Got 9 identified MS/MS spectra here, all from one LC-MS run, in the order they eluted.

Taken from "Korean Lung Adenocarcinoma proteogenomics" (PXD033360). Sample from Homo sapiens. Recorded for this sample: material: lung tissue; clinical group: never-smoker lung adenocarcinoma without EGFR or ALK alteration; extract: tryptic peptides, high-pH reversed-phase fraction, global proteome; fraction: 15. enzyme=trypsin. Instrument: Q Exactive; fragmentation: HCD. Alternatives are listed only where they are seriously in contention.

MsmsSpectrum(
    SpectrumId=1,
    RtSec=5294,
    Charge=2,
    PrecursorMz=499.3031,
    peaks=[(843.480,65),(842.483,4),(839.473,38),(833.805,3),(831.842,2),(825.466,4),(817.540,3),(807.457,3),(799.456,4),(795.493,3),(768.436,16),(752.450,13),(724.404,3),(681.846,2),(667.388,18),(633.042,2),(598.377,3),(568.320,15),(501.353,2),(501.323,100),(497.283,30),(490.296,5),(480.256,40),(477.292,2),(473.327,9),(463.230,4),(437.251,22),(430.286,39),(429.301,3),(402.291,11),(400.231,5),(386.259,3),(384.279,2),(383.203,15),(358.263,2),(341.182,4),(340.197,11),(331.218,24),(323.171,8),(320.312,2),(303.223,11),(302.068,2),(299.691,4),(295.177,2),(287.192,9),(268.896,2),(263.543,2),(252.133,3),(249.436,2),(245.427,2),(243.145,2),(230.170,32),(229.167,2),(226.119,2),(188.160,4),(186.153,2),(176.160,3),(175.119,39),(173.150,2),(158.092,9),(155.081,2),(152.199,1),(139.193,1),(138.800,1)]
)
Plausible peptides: {"(+229.16)-TVAPPGAR": 0.99}
Peak labels: 175.12 (y1 +R); 400.23 (y4 +PGA); 497.28 (y5 +P); 568.32 (y6 +A); 667.39 (y7 +V); 331.22 (b1 +(+229.16)-T); 430.29 (b2 +V); 501.32 (b3 +A); 598.38 (b4 +P); 752.45 (b6 +PG); 158.09 (y1-NH3); 383.20 (y4-NH3); 480.26 (y5-NH3); 303.22 (a1); 402.29 (a2); 473.33 (a3); 490.30 (precursor-H2O(2+)); 155.08 (int PG); 226.12 (int PGA); 252.13 (int PPG); 323.17 (int APPG); 230.17 (cleaved tag)

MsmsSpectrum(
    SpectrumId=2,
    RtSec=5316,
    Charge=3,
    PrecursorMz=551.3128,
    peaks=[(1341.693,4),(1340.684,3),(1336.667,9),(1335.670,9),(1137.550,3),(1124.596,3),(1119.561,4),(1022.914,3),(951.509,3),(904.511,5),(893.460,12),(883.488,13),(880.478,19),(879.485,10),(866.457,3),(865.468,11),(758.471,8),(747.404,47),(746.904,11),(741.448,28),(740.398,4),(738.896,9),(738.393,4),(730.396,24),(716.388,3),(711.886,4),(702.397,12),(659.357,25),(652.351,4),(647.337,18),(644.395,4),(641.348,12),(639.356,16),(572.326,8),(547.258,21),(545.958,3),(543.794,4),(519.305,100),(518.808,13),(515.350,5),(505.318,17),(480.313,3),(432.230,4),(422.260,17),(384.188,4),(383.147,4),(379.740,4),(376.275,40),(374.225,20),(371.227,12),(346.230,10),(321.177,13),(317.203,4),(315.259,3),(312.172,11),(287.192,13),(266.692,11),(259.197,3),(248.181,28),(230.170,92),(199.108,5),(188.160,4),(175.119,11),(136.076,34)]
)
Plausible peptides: {"(+229.16)-GSPTSAYPERK(+229.16) isolated at M+1": 0.99}
Peak labels: 376.28 (y1 +K(+229.16)); 266.69 (y2(2+) +R); 758.47 (y4 +PE); 379.74 (y4(2+)); 639.36 (y9(2+)); 287.19 (b1 +(+229.16)-G); 374.23 (b2 +S); 572.33 (b4 +PT); 659.36 (b5 +S); 730.40 (b6 +A); 893.46 (b7 +Y); 1119.56 (b9 +PE); 515.35 (y2-NH3); 644.40 (y3-NH3); 741.45 (y4-NH3); 371.23 (y4-NH3(2+)); 904.51 (y5-NH3); 641.35 (b5-H2O); 259.20 (a1); 346.23 (a2); 702.40 (a6); 865.47 (a7); 136.08 (immonium Y); 230.17 (cleaved tag)

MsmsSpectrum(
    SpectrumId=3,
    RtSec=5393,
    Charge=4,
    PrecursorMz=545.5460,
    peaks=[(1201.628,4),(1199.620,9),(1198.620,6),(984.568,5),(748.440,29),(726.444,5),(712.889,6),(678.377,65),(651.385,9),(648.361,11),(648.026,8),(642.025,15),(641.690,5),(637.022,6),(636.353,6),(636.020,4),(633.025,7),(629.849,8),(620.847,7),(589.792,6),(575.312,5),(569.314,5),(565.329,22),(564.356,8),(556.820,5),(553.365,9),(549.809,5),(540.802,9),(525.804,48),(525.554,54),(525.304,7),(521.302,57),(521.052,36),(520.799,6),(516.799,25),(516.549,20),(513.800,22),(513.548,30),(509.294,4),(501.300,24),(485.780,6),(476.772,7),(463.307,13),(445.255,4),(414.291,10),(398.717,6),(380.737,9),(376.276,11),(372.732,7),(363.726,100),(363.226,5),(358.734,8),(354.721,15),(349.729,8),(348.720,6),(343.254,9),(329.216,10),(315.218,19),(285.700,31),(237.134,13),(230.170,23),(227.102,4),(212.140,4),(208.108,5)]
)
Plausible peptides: {"(+229.16)-LARSS(+79.97)PEQPRPSTSK(+229.16)": 0.98}
Peak labels: 376.28 (y1 +K(+229.16)); 463.31 (y2 +S); 564.36 (y3 +T); 651.39 (y4 +S); 748.44 (y5 +P); 501.30 (y7(2+) +PR); 565.33 (y8(2+) +Q); 629.85 (y9(2+) +E); 678.38 (y10(2+) +P); 343.25 (b1 +(+229.16)-L); 414.29 (b2 +A); 285.70 (b3(2+) +R); 329.22 (b4(2+) +S); 589.79 (b8(2+)); 984.57 (y7-NH3); 556.82 (y8-NH3(2+)); 620.85 (y9-H2O(2+)); 712.89 (y11-H3PO4(2+)); 553.37 (b3-NH3); 726.44 (b5-H3PO4); 363.73 (b5-H3PO4(2+)); 476.77 (b7-H3PO4(2+)); 540.80 (b8-H3PO4(2+)); 521.05 (precursor-H3PO4(4+)); 227.10 (int PE); 230.17 (cleaved tag); 521.30 (precursor-H3PO4(4+) 13C)

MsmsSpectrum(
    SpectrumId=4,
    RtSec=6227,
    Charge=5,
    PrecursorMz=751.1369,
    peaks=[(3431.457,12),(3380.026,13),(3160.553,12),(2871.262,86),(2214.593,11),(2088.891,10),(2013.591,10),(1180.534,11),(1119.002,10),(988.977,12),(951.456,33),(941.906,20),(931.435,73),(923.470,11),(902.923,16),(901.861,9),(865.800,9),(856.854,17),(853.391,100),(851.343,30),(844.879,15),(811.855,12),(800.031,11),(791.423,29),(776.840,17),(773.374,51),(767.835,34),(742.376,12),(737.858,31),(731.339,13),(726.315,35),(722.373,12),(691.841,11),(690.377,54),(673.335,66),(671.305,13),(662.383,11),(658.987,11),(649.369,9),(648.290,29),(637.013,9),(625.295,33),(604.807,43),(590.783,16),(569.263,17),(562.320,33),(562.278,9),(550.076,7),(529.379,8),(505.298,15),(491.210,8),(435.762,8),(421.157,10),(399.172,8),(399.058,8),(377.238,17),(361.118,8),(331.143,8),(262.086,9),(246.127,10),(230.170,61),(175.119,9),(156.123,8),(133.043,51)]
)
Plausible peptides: {"(+229.16)-FQGQTC(+57.02)EM(+15.99)C(+57.02)QTC(+57.02)LGVC(+57.02)AEHK(+229.16)EC(+57.02)VQC(+57.02)R isolated at M+1": 0.98}
Peak labels: 175.12 (y1 +R); 562.28 (y4 +VQC(+57.02)); 851.34 (y6 +EC(+57.02)); 604.81 (y7(2+) +K(+229.16)); 673.34 (y8(2+) +H); 737.86 (y9(2+) +E); 773.37 (y10(2+) +A); 853.39 (y11(2+) +C(+57.02)); 569.26 (y11(3+)); 902.92 (y12(2+) +V); 931.44 (y13(2+) +G); 658.99 (y14(3+) +L); 377.24 (b1 +(+229.16)-F); 505.30 (b2 +Q); 562.32 (b3 +G); 690.38 (b4 +Q); 791.42 (b5 +T); 951.46 (b6 +C(+57.02)); 844.88 (y11-NH3(2+)); 662.38 (a4); 262.09 (int TC(+57.02)); 331.14 (int C(+57.02)LG); 361.12 (int C(+57.02)AE); 133.04 (immonium C(cam)); 230.17 (cleaved tag)

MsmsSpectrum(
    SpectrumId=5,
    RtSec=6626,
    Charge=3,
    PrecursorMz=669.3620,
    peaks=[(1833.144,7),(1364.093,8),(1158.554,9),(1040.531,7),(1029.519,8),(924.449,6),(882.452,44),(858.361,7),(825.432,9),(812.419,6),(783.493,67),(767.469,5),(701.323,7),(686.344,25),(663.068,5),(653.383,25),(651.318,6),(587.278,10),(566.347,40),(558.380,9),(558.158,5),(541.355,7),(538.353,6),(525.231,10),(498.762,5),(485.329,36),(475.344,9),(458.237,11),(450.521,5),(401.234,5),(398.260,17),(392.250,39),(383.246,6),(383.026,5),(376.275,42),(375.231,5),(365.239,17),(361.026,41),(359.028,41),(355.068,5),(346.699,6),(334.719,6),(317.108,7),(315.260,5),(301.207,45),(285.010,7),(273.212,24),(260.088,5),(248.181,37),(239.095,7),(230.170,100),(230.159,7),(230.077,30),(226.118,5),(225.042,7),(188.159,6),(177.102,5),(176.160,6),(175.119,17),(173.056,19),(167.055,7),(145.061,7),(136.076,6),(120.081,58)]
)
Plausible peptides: {"(+229.16)-APPASGDGFEPQM(+15.99)VK(+229.16) isolated at M+1": 0.85, "(+229.16)-APPASGDGFEP(+15.99)QMVK(+229.16) isolated at M+1": 0.05}
The fragments leave the site open.
Peak labels for the leading candidate: 376.28 (y1 +K(+229.16)); 475.34 (y2 +V); 301.21 (b1 +(+229.16)-A); 398.26 (b2 +P); 566.35 (b4 +PA); 653.38 (b5 +S); 825.43 (b7 +GD); 882.45 (b8 +G); 1029.52 (b9 +F); 1158.55 (b10 +E); 558.38 (y3-CH4SO); 783.49 (y5-CH4SO); 273.21 (a1); 538.35 (a4); 230.08 (int GDG); 260.09 (int SGD); 317.11 (int SGDG); 525.23 (int PPASGD); 120.08 (immonium F); 230.17 (cleaved tag)

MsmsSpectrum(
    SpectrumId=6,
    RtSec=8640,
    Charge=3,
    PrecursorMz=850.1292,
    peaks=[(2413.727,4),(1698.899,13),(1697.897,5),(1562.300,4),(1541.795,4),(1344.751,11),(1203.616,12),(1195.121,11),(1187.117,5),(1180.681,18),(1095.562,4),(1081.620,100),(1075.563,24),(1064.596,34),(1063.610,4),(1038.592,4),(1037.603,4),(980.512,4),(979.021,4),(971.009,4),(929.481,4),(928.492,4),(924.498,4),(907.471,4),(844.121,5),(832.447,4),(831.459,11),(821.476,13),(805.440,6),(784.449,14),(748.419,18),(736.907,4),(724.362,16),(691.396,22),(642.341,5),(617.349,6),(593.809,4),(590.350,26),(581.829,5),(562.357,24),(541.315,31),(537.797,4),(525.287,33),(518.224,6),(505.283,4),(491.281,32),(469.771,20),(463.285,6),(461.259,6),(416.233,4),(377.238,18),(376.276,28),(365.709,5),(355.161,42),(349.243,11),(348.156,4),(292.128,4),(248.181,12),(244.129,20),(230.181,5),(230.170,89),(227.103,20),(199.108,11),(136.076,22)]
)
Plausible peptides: {"(+229.16)-FNVTGTPEQYVPYSTTRK(+229.16) isolated at M+2": 0.99}
Peak labels: 376.28 (y1 +K(+229.16)); 1081.62 (y7); 541.32 (y7(2+)); 1180.68 (y8 +V); 1697.90 (y12); 928.49 (y14(2+) +GT); 979.02 (y15(2+) +T); 377.24 (b1 +(+229.16)-F); 491.28 (b2 +N); 590.35 (b3 +V); 691.40 (b4 +T); 748.42 (b5 +G); 1075.56 (b8 +TPE); 1203.62 (b9 +Q); 1063.61 (y7-H2O); 1064.60 (y7-NH3); 831.46 (b6-H2O); 832.45 (b6-NH3); 349.24 (a1); 463.29 (a2); 562.36 (a3); 199.11 (int TP); 227.10 (int PE); 292.13 (int QY); 348.16 (int PYS); 355.16 (int PEQ); 518.22 (int PEQY); 136.08 (immonium Y); 230.17 (cleaved tag); 1698.90 (y12 13C)

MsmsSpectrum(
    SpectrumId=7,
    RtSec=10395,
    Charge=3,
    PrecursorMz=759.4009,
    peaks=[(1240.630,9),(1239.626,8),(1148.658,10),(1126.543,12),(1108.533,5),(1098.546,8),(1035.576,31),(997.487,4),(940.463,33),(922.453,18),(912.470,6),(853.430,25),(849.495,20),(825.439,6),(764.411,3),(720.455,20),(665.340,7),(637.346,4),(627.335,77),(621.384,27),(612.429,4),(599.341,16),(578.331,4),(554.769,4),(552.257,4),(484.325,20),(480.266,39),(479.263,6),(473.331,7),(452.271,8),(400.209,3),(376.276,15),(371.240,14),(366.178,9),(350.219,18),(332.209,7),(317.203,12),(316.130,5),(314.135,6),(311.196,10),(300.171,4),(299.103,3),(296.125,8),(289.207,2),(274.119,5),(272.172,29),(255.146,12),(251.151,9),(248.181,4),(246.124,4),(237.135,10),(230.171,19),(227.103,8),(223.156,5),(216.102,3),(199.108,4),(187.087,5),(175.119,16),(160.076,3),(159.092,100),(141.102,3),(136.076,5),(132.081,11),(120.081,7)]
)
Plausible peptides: {"(+229.16)-SYFPESWLWEVHLVPR isolated at M+2": 0.99}
Peak labels: 175.12 (y1 +R); 272.17 (y2 +P); 371.24 (y3 +V); 484.33 (y4 +L); 621.38 (y5 +H); 311.20 (y5(2+)); 720.46 (y6 +V); 849.50 (y7 +E); 1035.58 (y8 +W); 1148.66 (y9 +L); 317.20 (b1 +(+229.16)-S); 480.27 (b2 +Y); 627.34 (b3 +F); 853.43 (b5 +PE); 940.46 (b6 +S); 1126.54 (b7 +W); 1239.63 (b8 +L); 255.15 (y2-NH3); 922.45 (b6-H2O); 1108.53 (b7-H2O); 289.21 (a1); 452.27 (a2); 599.34 (a3); 825.44 (a5); 912.47 (a6); 1098.55 (a7); 199.11 (int PE-CO); 223.16 (int HL-CO); 227.10 (int PE); 237.14 (int VH); 246.12 (int SW-CO); 251.15 (int HL); 274.12 (int SW); 296.13 (int PES-H2O); 300.17 (int WL); 314.14 (int PES); 316.13 (int WE); 350.22 (int VHL); 366.18 (int EVH); 479.26 (int EVHL); 552.26 (int WEVH); 120.08 (immonium F); 136.08 (immonium Y); 159.09 (immonium W); 230.17 (cleaved tag); 1240.63 (b8 13C)

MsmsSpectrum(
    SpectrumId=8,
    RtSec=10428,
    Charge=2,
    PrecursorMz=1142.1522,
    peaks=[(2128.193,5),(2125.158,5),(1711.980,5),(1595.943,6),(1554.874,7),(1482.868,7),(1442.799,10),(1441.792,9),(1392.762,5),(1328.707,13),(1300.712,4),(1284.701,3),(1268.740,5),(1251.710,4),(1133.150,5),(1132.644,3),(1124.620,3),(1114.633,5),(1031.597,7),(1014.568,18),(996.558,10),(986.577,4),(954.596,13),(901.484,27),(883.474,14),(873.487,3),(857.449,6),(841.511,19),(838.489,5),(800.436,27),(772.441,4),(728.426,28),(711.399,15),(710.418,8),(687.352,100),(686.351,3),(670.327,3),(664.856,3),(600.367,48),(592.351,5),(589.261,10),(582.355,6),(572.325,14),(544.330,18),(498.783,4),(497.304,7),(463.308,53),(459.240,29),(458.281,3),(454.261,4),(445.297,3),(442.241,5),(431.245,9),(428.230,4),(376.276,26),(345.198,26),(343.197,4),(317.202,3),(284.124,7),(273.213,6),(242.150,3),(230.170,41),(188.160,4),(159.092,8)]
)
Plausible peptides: {"(+229.16)-DNIDITLQWLIQHSK(+229.16) isolated at M+1": 0.99}
Peak labels: 376.28 (y1 +K(+229.16)); 463.31 (y2 +S); 600.37 (y3 +H); 728.43 (y4 +Q); 841.51 (y5 +I); 954.60 (y6 +L); 1268.74 (y8 +QW); 1482.87 (y10 +TL); 1595.94 (y11 +I); 345.20 (b1 +(+229.16)-D); 459.24 (b2 +N); 572.33 (b3 +I); 687.35 (b4 +D); 800.44 (b5 +I); 901.48 (b6 +T); 1014.57 (b7 +L); 1328.71 (b9 +QW); 1441.79 (b10 +L); 1554.87 (b11 +I); 445.30 (y2-H2O); 582.36 (y3-H2O); 710.42 (y4-H2O); 711.40 (y4-NH3); 1251.71 (y8-NH3); 670.33 (b4-NH3); 883.47 (b6-H2O); 996.56 (b7-H2O); 1124.62 (b8-H2O); 317.20 (a1); 431.25 (a2); 544.33 (a3); 772.44 (a5); 873.49 (a6); 986.58 (a7); 1300.71 (a9); 1132.64 (precursor-H2O(2+)); 242.15 (int LQ); 343.20 (int TLQ); 428.23 (int LQW); 159.09 (immonium W); 230.17 (cleaved tag); 1133.15 (precursor-H2O(2+) 13C); 1442.80 (b10 13C)

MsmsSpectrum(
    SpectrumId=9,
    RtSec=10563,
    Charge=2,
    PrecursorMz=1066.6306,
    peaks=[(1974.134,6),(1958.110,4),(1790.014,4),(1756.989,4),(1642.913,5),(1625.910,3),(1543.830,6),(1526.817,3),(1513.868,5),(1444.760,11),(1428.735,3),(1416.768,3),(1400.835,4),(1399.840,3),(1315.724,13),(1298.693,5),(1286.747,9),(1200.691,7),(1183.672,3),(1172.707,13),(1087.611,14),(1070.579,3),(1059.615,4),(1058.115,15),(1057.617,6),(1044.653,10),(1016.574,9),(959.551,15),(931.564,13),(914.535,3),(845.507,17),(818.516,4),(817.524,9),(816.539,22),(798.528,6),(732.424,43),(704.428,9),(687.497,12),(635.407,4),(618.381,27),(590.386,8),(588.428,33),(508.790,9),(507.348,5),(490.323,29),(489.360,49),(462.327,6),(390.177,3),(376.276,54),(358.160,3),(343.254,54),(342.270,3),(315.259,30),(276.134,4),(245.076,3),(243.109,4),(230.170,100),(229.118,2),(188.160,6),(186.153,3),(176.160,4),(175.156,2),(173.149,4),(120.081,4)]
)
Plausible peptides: {"(+229.16)-IFQNLNGALDEVVLK(+229.16) isolated at M+1": 0.99}
Peak labels: 376.28 (y1 +K(+229.16)); 489.36 (y2 +L); 588.43 (y3 +V); 687.50 (y4 +V); 816.54 (y5 +E); 931.56 (y6 +D); 1044.65 (y7 +L); 1172.71 (y9 +GA); 1286.75 (y10 +N); 1399.84 (y11 +L); 1513.87 (y12 +N); 343.25 (b1 +(+229.16)-I); 490.32 (b2 +F); 618.38 (b3 +Q); 732.42 (b4 +N); 845.51 (b5 +L); 959.55 (b6 +N); 1016.57 (b7 +G); 1087.61 (b8 +A); 1200.69 (b9 +L); 1315.72 (b10 +D); 1444.76 (b11 +E); 1543.83 (b12 +V); 1642.91 (b13 +V); 798.53 (y5-H2O); 914.54 (y6-NH3); 1070.58 (b8-NH3); 1183.67 (b9-NH3); 1298.69 (b10-NH3); 1526.82 (b12-NH3); 315.26 (a1); 462.33 (a2); 590.39 (a3); 704.43 (a4); 1059.62 (a8); 1416.77 (a11); 1057.62 (precursor-NH3(2+)); 229.12 (int LD); 243.11 (int QN); 245.08 (int DE); 276.13 (int FQ); 358.16 (int LDE); 390.18 (int FQN); 120.08 (immonium F); 230.17 (cleaved tag); 1058.12 (precursor-NH3(2+) 13C); 1400.84 (y11 13C)